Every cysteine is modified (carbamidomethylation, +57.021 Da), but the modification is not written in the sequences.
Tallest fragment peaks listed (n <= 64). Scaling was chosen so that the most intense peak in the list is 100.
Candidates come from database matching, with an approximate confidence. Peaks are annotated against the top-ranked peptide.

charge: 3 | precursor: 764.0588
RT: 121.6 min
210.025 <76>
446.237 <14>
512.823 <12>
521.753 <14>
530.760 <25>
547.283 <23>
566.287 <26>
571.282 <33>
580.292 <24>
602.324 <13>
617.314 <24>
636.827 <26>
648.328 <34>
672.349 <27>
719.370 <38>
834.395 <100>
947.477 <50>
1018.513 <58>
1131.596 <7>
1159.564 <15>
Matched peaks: 834.395 y8, 1018.513 y10, 947.477 y9, 719.370 y7, 648.328 y6, 571.282 b11-H2O++, 672.349 b13++, 636.827 b12++, 530.760 b10++, 580.292 b11++, 547.283 y5, 1159.564 b11, 521.753 b10-H2O++, 446.237 y4, 1131.596 y11
Putative peptide: SKLDHTYGASVLALDATTGNQK
Estimated confidence: 0.90
PTMs: none | Elemental formula: C98H160N28O35 | Precursor mass error: -2.4 ppm | Share of listed intensity explained: 76% | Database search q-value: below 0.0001 | From protein: Quinate dehydrogenase (Quinone) (quiA, Q88GZ6) | Position in protein: 445-466 | Taxon: Pseudomonas putida | Neutral mass: 2289.155 Da

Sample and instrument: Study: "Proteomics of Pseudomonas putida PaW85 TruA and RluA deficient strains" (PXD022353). The origin of the sample is Pseudomonas putida KT2440. Experimental condition: strain: PaW85 (KT2440 isogenic); material: whole cells; genotype: rluA deletion; medium: M9 glucose + casamino acids; time: mid-log phase. Cleaved with trypsin. Measurements were performed with LTQ Orbitrap XL as the instrument.